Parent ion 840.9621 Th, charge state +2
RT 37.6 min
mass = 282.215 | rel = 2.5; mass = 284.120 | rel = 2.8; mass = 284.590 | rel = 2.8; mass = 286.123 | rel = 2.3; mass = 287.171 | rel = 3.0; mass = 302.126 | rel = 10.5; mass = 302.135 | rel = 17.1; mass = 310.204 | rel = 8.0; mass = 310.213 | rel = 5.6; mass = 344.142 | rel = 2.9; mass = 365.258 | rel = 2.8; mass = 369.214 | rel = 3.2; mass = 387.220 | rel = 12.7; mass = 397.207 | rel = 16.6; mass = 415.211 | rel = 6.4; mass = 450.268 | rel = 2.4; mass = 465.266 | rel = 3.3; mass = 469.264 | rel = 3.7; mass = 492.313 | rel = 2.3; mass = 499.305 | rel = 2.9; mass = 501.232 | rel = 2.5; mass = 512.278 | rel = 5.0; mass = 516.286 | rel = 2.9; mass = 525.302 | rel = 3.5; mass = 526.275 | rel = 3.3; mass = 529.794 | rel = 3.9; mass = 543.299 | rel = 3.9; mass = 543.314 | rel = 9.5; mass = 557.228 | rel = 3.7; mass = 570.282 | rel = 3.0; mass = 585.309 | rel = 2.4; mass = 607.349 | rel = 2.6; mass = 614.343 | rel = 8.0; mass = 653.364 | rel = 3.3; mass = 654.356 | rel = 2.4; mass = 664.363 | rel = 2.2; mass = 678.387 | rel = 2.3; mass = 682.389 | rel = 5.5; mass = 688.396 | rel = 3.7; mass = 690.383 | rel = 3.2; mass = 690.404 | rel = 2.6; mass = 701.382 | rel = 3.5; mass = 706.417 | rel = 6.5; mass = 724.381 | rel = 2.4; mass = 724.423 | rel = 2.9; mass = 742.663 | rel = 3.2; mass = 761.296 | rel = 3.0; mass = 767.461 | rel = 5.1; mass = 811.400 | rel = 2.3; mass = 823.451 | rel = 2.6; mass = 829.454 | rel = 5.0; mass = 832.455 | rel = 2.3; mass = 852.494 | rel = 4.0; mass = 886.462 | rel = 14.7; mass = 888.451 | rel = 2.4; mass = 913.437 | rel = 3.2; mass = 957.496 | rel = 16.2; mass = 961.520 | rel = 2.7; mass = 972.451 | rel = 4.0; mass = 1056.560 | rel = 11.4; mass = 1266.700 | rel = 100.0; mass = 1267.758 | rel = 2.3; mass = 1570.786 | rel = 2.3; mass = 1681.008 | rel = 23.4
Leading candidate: VDSLPIVAGQSAPDIAK (prob. 0.99)
PTMs: none | Calculated monoisotopic mass: 1679.9094 Da | Error: +0.1 ppm | Intensity explained: 62% | Species: Caulobacter vibrioides | Specificity: one end was not made by the enzyme | Order taken from the database: V1-S3, P13-K17
Fragment ions: 1266.700 [y13]; 302.135 [b3]; 397.207 [b4-H2O]; 957.496 [y10]; 886.462 [y9]; 387.220 [a4]; 1056.560 [y11]; 543.314 [y5]; 614.343 [y6]; 706.417 [b7-H2O]; 415.211 [b4]; 310.213 [internal PIV]; 512.278 [b5]; 829.454 [y8]; 852.494 [b9]; 701.382 [y7]; 525.302 [y5-H2O]; 724.423 [b7]; 284.120 [b3-H2O]; 690.404 [y14(2+)]; 607.349 [b6-H2O]; 832.455 [precursor-NH3(2+)]

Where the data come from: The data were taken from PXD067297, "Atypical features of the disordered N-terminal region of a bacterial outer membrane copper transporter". The sample is from Caulobacter vibrioides NA1000. Experimental condition: strain: NA1000; medium: PYE. The protease here was trypsin. Note that the instrument was timsTOF Pro.